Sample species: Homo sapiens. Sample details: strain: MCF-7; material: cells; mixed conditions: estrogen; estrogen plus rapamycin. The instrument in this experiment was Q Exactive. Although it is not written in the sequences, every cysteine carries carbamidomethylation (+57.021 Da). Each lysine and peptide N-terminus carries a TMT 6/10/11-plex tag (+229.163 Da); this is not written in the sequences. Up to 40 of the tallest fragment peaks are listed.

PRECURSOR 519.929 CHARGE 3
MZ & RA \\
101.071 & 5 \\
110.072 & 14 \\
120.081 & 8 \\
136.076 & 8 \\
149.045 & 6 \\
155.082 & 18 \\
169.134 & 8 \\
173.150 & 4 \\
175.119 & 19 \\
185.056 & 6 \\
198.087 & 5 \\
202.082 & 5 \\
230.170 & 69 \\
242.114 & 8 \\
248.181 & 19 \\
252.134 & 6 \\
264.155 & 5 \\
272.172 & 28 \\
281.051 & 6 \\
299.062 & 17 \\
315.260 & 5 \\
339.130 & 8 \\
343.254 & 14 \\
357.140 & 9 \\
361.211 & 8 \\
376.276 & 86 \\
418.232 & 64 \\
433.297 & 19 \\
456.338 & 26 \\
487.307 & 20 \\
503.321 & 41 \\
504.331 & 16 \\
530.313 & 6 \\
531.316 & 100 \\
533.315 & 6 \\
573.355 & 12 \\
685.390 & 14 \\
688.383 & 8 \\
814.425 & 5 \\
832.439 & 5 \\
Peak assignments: 101.071 -> imm(Q), 155.082 -> internal PG, 230.170 -> tag ion, 242.114 -> internal PGS, 357.140 -> internal PGSD, 361.211 -> b1, 376.276 -> y1, 418.232 -> b2, 487.307 -> y2-NH3, 503.321 -> a3, 504.331 -> y2, 531.316 -> b3, 573.355 -> y3-H3PO4, 685.390 -> b5, 688.383 -> y4-H3PO4, 832.439 -> y6-H3PO4
Top hit: MGLPGSDS[Phospho]QK [probable]; or MGLPGS[Phospho]DSQK [unlikely]
Positional isomers that this scan does not fully resolve.
Calculated monoisotopic mass: 1556.7675 Da; Bonds covered: 6 of 9; From protein: NHS-like protein 3 (NHSL3, Q9P206); Protein's organism: Homo sapiens; Neutral mass: 1556.765 Da